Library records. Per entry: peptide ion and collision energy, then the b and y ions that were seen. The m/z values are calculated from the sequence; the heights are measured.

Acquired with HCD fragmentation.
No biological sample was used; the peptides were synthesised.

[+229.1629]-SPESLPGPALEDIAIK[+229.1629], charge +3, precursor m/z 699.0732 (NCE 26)
376.276 ... 52 y1;
489.360 ... 51 y2;
543.298 ... 3 b3;
560.397 ... 55 y3;
599.866 ... 6 y9(2+);
630.330 ... 7 b4;
673.481 ... 9 y4;
676.903 ... 29 y11(2+);
743.414 ... 100 b5;
788.508 ... 20 y5;
840.466 ... 3 b6;
897.488 ... 16 b7;
917.551 ... 15 y6;
1030.635 ... 4 y7;
1065.578 ... 10 b9;
1178.662 ... 5 b10;
1307.704 ... 2 b11;
1422.731 ... 10 b12

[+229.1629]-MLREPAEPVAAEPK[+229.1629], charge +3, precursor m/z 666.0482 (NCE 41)
237.168 ... 6 y2(2+);
315.702 ... 10 b3(2+);
361.211 ... 9 b1;
376.276 ... 25 y1;
380.223 ... 6 b4(2+);
428.749 ... 3 b5(2+);
464.268 ... 8 b6(2+);
473.328 ... 100 y2;
528.789 ... 22 b7(2+);
577.315 ... 31 b8(2+);
602.371 ... 7 y3;
626.850 ... 14 b9(2+);
630.396 ... 4 b3;
662.368 ... 15 b10(2+);
673.408 ... 13 y4;
697.887 ... 3 b11(2+);
744.445 ... 18 y5;
759.438 ... 3 b4;
762.408 ... 4 b12(2+);
843.514 ... 2 y6;
927.528 ... 2 b6;
940.567 ... 5 y7;
1056.571 ... 13 b7;
1252.692 ... 2 b9;
1323.729 ... 2 b10;
1366.742 ... 5 y11;
1394.766 ... 1 b11;
1523.809 ... 2 b12

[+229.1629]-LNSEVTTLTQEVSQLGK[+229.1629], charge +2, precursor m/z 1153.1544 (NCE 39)
343.254 ... 34 b1;
376.276 ... 39 y1;
433.297 ... 78 y2;
457.297 ... 34 b2;
544.329 ... 21 b3;
546.381 ... 52 y3;
673.372 ... 100 b4;
674.440 ... 14 y4;
761.472 ... 55 y5;
772.440 ... 53 b5;
860.540 ... 26 y6;
873.488 ... 32 b6;
974.536 ... 32 b7;
989.583 ... 21 y7;
1087.620 ... 18 b8;
1117.641 ... 15 y8;
1188.667 ... 15 b9;
1218.689 ... 25 y9;
1316.726 ... 7 b10;
1331.773 ... 8 y10;
1445.769 ... 14 b11;
1533.869 ... 12 y12

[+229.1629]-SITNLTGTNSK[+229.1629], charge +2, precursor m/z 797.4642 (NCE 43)
317.202 ... 100 b1;
376.276 ... 27 y1;
430.286 ... 38 b2;
463.308 ... 21 y2;
531.334 ... 28 b3;
577.351 ... 16 y3;
645.377 ... 57 b4;
678.398 ... 10 y4;
735.420 ... 23 y5;
758.461 ... 18 b5;
836.468 ... 18 y6;
859.509 ... 8 b6;
916.530 ... 5 b7;
949.552 ... 6 y7;
1017.578 ... 3 b8;
1063.594 ... 3 y8;
1131.621 ... 2 b9;
1164.642 ... 4 y9